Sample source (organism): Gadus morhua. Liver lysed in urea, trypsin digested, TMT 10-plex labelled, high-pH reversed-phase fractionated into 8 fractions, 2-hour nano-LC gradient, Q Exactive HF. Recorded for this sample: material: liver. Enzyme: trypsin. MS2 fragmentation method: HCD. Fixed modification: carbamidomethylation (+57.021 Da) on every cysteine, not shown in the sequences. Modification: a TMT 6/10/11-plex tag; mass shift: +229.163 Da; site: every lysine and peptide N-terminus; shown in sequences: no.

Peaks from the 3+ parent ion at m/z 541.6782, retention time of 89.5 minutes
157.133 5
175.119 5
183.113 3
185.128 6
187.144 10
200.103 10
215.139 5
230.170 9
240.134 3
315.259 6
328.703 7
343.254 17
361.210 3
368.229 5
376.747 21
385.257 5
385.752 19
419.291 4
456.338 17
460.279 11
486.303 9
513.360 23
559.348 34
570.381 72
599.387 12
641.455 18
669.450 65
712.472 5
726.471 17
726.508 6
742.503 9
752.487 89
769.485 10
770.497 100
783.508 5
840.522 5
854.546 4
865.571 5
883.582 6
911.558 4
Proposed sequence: MVVPLAALLTPLR
Conf.: 0.99
Modifications: only the fixed ones
Elemental formula: C73[13C]4H136N17[15N]O17S
Calculated monoisotopic mass: 1622.0156 Da
Share of listed intensity explained: 19%
Cleavages seen: 10 of 12
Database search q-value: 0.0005
Stretches of unproven order: P4-L5, P11-L12
Fragment ions: {"175.12": "y1", "230.17": "cleaved tag", "361.21": "b1", "368.23": "y3-NH3", "385.26": "y3", "460.28": "b2", "486.30": "y4", "559.35": "b3", "599.39": "y5", "712.47": "y6", "769.49": "b5", "783.51": "y7", "840.52": "b6", "854.55": "y8", "911.56": "b7"}